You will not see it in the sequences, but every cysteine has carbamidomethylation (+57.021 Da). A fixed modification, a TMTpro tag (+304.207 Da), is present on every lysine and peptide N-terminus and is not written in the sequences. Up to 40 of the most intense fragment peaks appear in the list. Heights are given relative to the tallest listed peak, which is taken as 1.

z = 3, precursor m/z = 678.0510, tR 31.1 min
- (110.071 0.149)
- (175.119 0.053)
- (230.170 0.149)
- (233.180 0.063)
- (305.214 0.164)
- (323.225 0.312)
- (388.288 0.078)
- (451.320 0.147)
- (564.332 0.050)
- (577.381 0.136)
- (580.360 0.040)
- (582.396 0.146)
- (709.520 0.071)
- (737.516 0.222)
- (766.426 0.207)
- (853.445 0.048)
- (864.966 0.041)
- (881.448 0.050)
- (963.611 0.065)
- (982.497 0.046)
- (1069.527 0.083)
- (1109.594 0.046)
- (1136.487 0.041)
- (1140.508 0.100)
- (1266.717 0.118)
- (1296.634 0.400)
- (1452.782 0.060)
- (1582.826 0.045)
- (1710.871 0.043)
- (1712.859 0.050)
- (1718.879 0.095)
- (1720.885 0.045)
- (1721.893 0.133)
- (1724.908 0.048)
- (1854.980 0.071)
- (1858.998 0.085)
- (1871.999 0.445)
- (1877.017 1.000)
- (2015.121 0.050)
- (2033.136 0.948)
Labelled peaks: 451.320: y1 +K, 580.360: y2 +E, 766.426: y4 +GE, 881.448: y5 +D, 982.497: y6 +T, 1069.527: y7 +S, 737.516: b1 +K, 963.611: b3 +PE, 1266.717: b6 +STD, 1452.782: b8 +GE, 709.520: a1, 305.214: intact tag
Interpretation: KPESTDGEEK 0.99
Mods: only the fixed ones
Elemental formula: C69[13C]21H149N15[15N]6O30
Error: +0.3 ppm
Protein: E3 ubiquitin-protein ligase HERC2 (Herc2, A0A0G2JUC9)
Residues: 1563-1572
Measured neutral mass: 2031.131 Da
Order not fixed by the main ion series: P2-E3, G7-E8

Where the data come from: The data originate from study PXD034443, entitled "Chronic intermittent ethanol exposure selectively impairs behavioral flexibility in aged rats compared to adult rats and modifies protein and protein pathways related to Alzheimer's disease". The sample analysed here came from Rattus norvegicus. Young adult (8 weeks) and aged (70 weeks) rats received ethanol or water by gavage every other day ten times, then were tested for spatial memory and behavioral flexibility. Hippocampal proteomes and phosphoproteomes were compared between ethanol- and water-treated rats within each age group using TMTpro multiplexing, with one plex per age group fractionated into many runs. Hippocampus homogenized in 8 M urea/HEPES by sonication, reduced with TCEP, alkylated with iodoacetamide, trypsin digested; TMTpro labelled, fractionated, phosphopeptides enriched for phospho runs; analysed on Q Exactive HF. Recorded for this sample: material: hippocampus; time: young adult (8 weeks old at start); tmt mix: ethanol gavage and water gavage rats; fraction: 22. Enzyme used for proteolysis: trypsin. For these measurements the instrument was Q Exactive HF.